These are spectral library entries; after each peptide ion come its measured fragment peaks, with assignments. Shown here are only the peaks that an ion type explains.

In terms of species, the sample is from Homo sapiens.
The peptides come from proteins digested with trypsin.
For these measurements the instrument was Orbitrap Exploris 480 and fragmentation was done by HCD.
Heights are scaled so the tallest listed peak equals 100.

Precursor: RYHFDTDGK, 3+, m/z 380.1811
120.080 (Intensität 100.0) <F immonium>
129.102 (Intensität 61.7) <y1-H2O>
457.229 (Intensität 40.6) <b3>
204.134 (Intensität 39.9) <y2>
147.112 (Intensität 30.2) <y1>
130.086 (Intensität 26.7) <y1-NH3>
320.169 (Intensität 17.7) <b2>
136.076 (Intensität 14.2) <Y immonium>
535.233 (Intensität 12.4) <y5>
429.237 (Intensität 10.9) <a3>
292.176 (Intensität 8.7) <a2>
420.204 (Intensität 8.0) <y4>
263.101 (Intensität 7.3) <FD internal>
319.160 (Intensität 6.7) <y3>
186.123 (Intensität 6.3) <y2-H2O>
682.299 (Intensität 6.3) <y6>
187.107 (Intensität 5.7) <y2-NH3>
439.220 (Intensität 5.4) <b3-H2O>
719.318 (Intensität 5.3) <b5>
199.071 (Intensität 4.9) <DT-H2O internal>
217.081 (Intensität 3.9) <DT internal>
604.297 (Intensität 3.9) <b4>
Confidence: high

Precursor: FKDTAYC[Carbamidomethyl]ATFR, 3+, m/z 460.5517
136.075 (Intensität 100.0) <Y immonium>
494.271 (Intensität 40.6) <y4>
175.119 (Intensität 35.5) <y1>
654.302 (Intensität 32.8) <y5>
133.043 (Intensität 28.4) <C(cam) immonium>
120.081 (Intensität 23.8) <F immonium>
423.234 (Intensität 23.7) <y3>
563.284 (Intensität 13.9) <b5>
322.186 (Intensität 9.0) <y2>
305.160 (Intensität 7.8) <y2-NH3>
158.092 (Intensität 6.5) <y1-NH3>
545.271 (Intensität 5.6) <b5-H2O>
270.107 (Intensität 5.1) <DTA-H2O internal>
288.118 (Intensität 4.5) <DTA internal>
476.260 (Intensität 4.3) <y4-H2O>
726.344 (Intensität 4.3) <b6>
636.285 (Intensität 3.4) <y5-H2O>
391.193 (Intensität 3.3) <b3>
333.121 (Intensität 3.1) <C[Carbamidomethyl]AT internal>
276.171 (Intensität 2.9) <b2>
817.361 (Intensität 2.9) <y6>
416.210 (Intensität 2.9) <KDTA internal>
Confidence: high

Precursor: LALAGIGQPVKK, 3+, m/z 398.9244
157.133 (Intensität 100.0) <a2>
185.128 (Intensität 72.5) <b2>
129.102 (Intensität 50.8) <y1-H2O>
471.327 (Intensität 45.2) <y4>
656.406 (Intensität 39.2) <y6>
826.512 (Intensität 28.8) <y8>
147.112 (Intensität 28.4) <y1>
897.547 (Intensität 24.8) <y9>
143.118 (Intensität 22.1) <GI-CO internal>
242.149 (Intensität 20.6) <LAG internal>
130.086 (Intensität 15.9) <y1-NH3>
325.224 (Intensität 14.1) <PVK internal>
275.206 (Intensität 14.1) <y2>
313.188 (Intensität 12.0) <ALAG internal>
171.112 (Intensität 9.9) <GI internal>
197.128 (Intensität 9.7) <PV internal>
186.087 (Intensität 7.5) <GQ internal>
426.269 (Intensität 6.6) <b5>
169.133 (Intensität 6.6) <PV-CO internal>
129.065 (Intensität 5.9) <AG internal>
256.164 (Intensität 5.4) <ALA internal>
298.212 (Intensität 5.3) <b3>
257.196 (Intensität 5.2) <y2-H2O>
158.092 (Intensität 4.4) <GQ-CO internal>
167.117 (Intensität 4.3) <b2-H2O>
639.385 (Intensität 4.2) <y6-NH3>
228.170 (Intensität 3.6) <VK internal>
283.139 (Intensität 3.1) <GQP internal>
453.320 (Intensität 2.5) <y4-H2O>
Confidence: high